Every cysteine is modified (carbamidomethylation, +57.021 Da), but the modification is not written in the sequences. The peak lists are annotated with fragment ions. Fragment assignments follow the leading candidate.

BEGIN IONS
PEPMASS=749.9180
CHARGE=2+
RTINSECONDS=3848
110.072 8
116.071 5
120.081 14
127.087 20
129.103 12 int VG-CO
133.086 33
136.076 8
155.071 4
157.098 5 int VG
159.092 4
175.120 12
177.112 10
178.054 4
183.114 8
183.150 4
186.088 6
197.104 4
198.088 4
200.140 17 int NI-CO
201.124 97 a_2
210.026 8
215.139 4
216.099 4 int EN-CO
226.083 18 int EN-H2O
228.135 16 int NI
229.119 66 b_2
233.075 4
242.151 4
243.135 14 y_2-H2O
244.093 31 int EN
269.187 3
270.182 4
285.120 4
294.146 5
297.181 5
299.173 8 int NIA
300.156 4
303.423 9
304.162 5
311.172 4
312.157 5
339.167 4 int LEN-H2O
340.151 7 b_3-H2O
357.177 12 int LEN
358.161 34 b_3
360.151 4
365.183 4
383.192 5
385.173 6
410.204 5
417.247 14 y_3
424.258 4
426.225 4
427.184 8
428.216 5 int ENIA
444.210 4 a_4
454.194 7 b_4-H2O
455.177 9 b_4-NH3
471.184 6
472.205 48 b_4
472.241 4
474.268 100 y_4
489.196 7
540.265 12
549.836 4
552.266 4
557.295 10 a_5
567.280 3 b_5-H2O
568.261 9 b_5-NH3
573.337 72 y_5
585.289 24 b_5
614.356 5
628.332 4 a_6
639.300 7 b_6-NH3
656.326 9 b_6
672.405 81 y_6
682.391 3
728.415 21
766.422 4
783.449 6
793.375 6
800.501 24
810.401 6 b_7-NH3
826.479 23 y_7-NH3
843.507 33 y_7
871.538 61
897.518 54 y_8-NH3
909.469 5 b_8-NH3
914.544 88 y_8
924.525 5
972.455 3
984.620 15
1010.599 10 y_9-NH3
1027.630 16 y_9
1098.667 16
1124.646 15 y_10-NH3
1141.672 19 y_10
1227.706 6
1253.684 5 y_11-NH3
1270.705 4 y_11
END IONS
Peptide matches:
1. DLENIAK(carb)VVGREL (fairly high, 90%)
Mods: carbamylation on K7
Formula: C64H111N19O22
Calculated monoisotopic mass: 1497.8151 Da
From protein: Phospho-2-dehydro-3-deoxyheptonate aldolase (aroF, A0A0S4KUY1)

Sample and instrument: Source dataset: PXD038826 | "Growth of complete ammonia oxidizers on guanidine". The sample was prepared from Candidatus Nitrospira inopinata. The digest was prepared with trypsin. MS/MS on Q Exactive HF, fragmentation by HCD.